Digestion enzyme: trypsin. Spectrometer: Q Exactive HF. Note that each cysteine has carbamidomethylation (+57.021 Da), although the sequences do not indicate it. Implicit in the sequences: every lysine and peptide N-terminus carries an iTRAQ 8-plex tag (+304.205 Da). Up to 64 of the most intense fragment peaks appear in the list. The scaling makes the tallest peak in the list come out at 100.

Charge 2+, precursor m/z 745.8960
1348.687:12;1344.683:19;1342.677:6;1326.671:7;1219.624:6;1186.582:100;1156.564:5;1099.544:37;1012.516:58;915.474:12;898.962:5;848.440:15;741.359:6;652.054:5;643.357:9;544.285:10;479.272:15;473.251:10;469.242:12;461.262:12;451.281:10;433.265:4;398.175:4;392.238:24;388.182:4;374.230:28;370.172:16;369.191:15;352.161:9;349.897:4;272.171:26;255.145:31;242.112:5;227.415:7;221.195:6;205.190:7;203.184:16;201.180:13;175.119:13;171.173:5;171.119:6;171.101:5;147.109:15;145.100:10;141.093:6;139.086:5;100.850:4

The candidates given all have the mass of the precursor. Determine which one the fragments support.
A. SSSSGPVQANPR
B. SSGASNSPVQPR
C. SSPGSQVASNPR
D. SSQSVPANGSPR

Select C (SSPGSQVASNPR). Matched b and y ion counts: 7 for A, 7 for B, 12 for C and 7 for D.

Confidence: near certain, 99%
Assigned peaks:
- 175.119: y1
- 242.112: internal SPG
- 255.145: y2-NH3
- 272.171: y2
- 369.191: y3-NH3
- 370.172: internal PGSQ
- 392.238: b1
- 451.281: a2
- 461.262: b2-H2O
- 469.242: internal PGSQV
- 473.251: y4
- 479.272: b2
- 544.285: y5
- 643.357: y6
- 848.440: b6
- 915.474: y9
- 1012.516: y10
- 1099.544: y11
- 1219.624: b10